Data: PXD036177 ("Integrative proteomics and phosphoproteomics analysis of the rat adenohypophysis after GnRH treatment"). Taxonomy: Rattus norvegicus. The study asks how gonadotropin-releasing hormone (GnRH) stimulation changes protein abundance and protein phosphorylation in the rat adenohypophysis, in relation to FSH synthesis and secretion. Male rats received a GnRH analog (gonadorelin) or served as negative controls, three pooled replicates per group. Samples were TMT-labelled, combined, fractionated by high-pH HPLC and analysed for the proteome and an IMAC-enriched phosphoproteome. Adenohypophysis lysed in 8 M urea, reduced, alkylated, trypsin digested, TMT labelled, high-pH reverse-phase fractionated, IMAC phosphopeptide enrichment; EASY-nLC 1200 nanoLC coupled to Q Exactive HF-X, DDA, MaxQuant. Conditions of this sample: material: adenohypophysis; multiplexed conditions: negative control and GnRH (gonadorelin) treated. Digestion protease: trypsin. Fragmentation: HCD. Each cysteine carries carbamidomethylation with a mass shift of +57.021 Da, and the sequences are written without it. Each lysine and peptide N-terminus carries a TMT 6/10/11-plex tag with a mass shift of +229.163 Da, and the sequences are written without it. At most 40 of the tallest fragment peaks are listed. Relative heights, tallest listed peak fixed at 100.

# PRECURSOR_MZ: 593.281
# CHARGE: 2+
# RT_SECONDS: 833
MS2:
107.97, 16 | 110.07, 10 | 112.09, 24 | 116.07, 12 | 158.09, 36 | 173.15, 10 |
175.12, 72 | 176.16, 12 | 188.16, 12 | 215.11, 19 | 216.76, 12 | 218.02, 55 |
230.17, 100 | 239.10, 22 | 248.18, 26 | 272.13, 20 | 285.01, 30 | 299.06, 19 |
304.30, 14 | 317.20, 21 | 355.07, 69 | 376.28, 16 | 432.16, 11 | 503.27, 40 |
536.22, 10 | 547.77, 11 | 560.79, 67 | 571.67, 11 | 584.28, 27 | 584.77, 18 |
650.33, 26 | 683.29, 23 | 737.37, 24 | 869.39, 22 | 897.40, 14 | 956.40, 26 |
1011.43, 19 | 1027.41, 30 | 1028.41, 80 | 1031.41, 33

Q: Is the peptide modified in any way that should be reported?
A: Modifications to report: none.

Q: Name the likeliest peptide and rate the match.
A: SGEFSCGGR - 99%

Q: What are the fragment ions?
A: {"112.09": "imm. R-NH3", "158.09": "y1-NH3", "175.12": "y1", "215.11": "y2-NH3", "230.17": "tag ion", "272.13": "y3-NH3", "317.20": "b1", "432.16": "y4-NH3", "503.27": "b3", "536.22": "y5", "584.28": "precursor-H2O++", "584.77": "precursor-NH3++", "650.33": "b4", "683.29": "y6", "737.37": "b5", "897.40": "b6"}